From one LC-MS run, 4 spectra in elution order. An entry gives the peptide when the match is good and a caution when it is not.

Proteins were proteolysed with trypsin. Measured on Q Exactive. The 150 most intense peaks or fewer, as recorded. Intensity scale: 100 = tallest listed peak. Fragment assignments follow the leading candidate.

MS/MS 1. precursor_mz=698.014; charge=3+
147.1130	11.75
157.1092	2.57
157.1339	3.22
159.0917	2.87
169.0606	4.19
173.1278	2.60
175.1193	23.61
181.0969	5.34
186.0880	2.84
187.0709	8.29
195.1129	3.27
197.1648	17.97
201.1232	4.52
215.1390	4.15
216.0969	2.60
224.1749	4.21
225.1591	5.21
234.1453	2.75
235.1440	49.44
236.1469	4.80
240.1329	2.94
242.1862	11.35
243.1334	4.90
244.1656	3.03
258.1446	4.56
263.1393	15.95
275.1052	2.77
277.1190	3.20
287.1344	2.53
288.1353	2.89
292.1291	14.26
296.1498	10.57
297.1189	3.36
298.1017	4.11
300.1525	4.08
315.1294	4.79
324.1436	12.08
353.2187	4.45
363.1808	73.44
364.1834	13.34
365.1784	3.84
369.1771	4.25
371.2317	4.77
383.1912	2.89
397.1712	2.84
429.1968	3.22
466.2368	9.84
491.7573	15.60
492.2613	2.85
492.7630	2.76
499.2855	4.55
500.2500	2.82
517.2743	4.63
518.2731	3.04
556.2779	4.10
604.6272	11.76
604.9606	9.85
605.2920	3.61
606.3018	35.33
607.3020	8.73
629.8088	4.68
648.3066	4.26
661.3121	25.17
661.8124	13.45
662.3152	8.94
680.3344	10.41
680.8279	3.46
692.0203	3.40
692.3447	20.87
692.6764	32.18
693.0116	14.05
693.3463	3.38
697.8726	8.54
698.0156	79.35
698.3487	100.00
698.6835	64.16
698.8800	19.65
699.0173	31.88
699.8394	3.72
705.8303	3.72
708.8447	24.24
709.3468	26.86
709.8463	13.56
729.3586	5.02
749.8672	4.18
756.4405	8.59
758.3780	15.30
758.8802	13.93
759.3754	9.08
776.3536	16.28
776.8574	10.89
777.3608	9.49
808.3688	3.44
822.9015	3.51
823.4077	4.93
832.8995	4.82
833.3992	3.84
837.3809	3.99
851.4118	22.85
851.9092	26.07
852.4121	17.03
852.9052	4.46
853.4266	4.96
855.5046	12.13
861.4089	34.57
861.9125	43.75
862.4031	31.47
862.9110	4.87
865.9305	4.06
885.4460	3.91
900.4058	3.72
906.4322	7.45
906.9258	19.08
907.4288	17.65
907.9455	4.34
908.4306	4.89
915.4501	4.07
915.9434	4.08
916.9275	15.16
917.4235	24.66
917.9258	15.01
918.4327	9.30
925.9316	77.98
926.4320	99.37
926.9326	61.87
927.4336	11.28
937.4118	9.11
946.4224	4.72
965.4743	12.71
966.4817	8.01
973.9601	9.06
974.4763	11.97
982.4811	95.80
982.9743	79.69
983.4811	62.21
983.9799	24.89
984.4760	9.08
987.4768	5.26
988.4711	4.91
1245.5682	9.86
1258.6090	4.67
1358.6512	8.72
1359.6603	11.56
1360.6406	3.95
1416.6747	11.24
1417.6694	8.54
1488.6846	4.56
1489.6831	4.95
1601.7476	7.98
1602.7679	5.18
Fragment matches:
m/z 147.1130: y1
m/z 195.1129: y3(2+)
m/z 517.2743: y4
m/z 729.3586: y6
m/z 365.1784: y6(2+)
m/z 885.4460: y7
m/z 491.7573: y8(2+)
m/z 556.2779: y9(2+)
m/z 1258.6090: y10
m/z 629.8088: y10(2+)
m/z 1359.6603: y11
m/z 680.3344: y11(2+)
m/z 1416.6747: y12
m/z 708.8447: y12(2+)
m/z 758.3780: y13(2+)
m/z 822.9015: y14(2+)
m/z 851.4118: y15(2+)
m/z 915.4501: y16(2+)
m/z 263.1393: b2
m/z 258.1446: y2-NH3
m/z 500.2500: y4-NH3
m/z 965.4743: y8-NH3
m/z 699.8394: y12-H2O(2+)
m/z 749.8672: y13-NH3(2+)
m/z 906.4322: y16-H2O(2+)
m/z 906.9258: y16-NH3(2+)
m/z 900.4058: b16-H2O(2+)
m/z 235.1440: a2
m/z 297.1189: int. QGE-H2O
m/z 315.1294: int. QGE
m/z 466.2368: int. PRPD
m/z 236.1469: a2 M+1
m/z 492.2613: y8(2+) M+1
m/z 492.7630: y8(2+) M+2
m/z 518.2731: y4 M+1
m/z 709.3468: y12(2+) M+1
m/z 709.8463: y12(2+) M+2
m/z 758.8802: y13(2+) M+1
m/z 759.3754: y13(2+) M+2
m/z 823.4077: y14(2+) M+1
m/z 851.9092: y15(2+) M+1
m/z 852.4121: y15(2+) M+2
m/z 907.4288: y16-NH3(2+) M+1
m/z 966.4817: y8-NH3 M+1
m/z 1417.6694: y12 M+1
Best hit: VYQGEVGTFEPRPDQNQK
Match confidence: good
Mods: none
Formula: C91H138N26O31
Intensity explained: 22%
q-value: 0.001

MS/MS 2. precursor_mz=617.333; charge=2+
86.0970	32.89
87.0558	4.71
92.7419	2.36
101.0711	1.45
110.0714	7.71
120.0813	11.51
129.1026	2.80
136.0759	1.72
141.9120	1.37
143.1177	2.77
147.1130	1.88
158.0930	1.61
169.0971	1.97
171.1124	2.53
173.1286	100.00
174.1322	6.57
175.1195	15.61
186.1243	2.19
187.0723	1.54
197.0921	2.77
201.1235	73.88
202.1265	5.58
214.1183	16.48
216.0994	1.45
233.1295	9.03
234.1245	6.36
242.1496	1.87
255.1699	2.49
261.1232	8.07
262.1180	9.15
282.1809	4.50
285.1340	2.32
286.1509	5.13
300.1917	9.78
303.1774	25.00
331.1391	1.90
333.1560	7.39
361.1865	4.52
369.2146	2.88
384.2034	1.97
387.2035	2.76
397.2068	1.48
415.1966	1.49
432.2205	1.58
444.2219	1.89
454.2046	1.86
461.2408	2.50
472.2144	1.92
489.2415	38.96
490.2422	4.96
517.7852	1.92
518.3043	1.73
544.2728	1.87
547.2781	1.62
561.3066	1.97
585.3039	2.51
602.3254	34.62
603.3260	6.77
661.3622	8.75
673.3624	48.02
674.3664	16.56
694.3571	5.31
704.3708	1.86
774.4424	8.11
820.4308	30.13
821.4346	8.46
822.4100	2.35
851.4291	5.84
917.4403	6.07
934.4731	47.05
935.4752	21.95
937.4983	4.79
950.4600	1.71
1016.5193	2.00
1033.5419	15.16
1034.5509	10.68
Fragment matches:
m/z 175.1195: y1
m/z 432.2205: y3
m/z 489.2415: y4
m/z 602.3254: y5
m/z 673.3624: y6
m/z 820.4308: y7
m/z 934.4731: y8
m/z 1033.5419: y9
m/z 201.1235: b2
m/z 300.1917: b3
m/z 561.3066: b5
m/z 158.0930: y1-NH3
m/z 415.1966: y3-NH3
m/z 472.2144: y4-NH3
m/z 585.3039: y5-NH3
m/z 917.4403: y8-NH3
m/z 1016.5193: y9-NH3
m/z 282.1809: b3-H2O
m/z 397.2068: b4-NH3
m/z 544.2728: b5-NH3
m/z 173.1286: a2
m/z 143.1177: int. IG-CO
m/z 171.1124: int. IG
m/z 186.1243: int. VN-CO
m/z 214.1183: int. VN
m/z 234.1245: int. NF-CO
m/z 242.1496: int. AIG
m/z 262.1180: int. NF
m/z 333.1560: int. NFA
m/z 361.1865: int. VNF
m/z 86.0970: Imm-L/I
m/z 87.0558: Imm-N
m/z 120.0813: Imm-F
m/z 174.1322: a2 M+1
m/z 202.1265: b2 M+1
m/z 490.2422: y4 M+1
m/z 603.3260: y5 M+1
m/z 674.3664: y6 M+1
m/z 821.4346: y7 M+1
m/z 935.4752: y8 M+1
m/z 1034.5509: y9 M+1
Best hit: SLVNFAIGNE[Methyl]R
Match confidence: good
Mods: methylation on E10
Formula: C54H88N16O17
Intensity explained: 82%
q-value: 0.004

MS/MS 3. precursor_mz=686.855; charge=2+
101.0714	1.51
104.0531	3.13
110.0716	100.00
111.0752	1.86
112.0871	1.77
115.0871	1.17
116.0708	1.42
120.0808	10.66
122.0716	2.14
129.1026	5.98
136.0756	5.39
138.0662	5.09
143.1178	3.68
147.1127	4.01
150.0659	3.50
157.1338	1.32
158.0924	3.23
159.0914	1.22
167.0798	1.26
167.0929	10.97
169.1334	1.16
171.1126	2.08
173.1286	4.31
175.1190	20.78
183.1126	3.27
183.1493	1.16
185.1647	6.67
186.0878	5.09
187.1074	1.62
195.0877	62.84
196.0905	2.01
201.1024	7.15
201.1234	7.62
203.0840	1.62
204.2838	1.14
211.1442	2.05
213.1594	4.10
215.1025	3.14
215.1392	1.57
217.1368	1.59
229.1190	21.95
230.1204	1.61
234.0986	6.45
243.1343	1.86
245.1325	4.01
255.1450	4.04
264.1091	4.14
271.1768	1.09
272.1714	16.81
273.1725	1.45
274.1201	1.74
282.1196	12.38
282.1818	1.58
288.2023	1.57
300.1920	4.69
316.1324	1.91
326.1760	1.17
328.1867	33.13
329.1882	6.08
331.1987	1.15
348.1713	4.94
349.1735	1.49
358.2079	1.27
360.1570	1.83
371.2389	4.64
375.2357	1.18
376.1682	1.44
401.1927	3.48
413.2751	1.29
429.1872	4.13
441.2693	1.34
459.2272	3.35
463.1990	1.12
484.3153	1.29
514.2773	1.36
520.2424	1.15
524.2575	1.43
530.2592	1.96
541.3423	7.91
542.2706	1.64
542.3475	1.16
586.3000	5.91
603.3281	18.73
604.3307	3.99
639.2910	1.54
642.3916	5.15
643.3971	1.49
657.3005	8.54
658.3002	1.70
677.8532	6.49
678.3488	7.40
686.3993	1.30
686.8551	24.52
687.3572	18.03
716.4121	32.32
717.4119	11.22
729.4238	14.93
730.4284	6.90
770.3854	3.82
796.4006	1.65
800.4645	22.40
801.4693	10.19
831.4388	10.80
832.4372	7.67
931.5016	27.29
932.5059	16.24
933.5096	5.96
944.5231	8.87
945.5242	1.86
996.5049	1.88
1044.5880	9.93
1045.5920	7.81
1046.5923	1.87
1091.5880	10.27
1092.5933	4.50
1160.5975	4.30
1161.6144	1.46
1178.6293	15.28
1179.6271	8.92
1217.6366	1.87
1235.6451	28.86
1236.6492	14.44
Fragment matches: none
Best hit: none found

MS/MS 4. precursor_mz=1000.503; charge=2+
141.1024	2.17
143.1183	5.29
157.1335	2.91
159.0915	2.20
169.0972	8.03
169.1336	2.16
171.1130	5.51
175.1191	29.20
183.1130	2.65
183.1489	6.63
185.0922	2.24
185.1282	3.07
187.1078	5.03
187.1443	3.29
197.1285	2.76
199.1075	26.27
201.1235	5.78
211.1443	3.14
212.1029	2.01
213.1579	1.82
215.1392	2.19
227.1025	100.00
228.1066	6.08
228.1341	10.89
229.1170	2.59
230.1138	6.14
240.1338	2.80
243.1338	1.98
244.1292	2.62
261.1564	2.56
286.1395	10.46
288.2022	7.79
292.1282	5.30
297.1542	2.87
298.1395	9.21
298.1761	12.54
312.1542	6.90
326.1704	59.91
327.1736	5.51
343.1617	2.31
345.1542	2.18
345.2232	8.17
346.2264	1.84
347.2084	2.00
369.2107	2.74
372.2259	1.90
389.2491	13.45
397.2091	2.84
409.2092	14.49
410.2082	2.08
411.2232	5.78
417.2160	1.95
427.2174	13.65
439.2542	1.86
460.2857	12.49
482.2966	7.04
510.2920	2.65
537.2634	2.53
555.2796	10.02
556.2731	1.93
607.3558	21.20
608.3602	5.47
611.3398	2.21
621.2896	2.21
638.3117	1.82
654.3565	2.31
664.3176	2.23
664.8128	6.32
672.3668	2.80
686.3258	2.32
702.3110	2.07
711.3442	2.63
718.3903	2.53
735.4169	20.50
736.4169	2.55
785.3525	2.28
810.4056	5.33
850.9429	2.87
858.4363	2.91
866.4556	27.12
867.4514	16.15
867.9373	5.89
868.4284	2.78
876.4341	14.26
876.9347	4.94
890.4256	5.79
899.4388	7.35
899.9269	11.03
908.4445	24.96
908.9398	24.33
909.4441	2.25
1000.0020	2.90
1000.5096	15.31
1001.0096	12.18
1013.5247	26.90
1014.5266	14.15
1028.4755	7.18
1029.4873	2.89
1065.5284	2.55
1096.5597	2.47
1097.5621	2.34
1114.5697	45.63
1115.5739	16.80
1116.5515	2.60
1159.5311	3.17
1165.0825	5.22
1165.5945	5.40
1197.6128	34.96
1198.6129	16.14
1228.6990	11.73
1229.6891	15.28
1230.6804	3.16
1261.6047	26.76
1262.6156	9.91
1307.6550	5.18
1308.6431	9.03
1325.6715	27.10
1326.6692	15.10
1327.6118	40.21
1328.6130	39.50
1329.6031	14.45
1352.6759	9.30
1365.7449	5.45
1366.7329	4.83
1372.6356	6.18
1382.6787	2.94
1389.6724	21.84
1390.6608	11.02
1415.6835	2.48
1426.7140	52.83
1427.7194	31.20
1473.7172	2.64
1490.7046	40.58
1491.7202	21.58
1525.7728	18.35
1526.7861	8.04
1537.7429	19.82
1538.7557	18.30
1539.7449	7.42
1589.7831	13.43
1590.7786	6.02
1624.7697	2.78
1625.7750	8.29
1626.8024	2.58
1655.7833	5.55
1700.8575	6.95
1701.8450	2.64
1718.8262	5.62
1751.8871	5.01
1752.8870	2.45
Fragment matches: none
Best hit: unassigned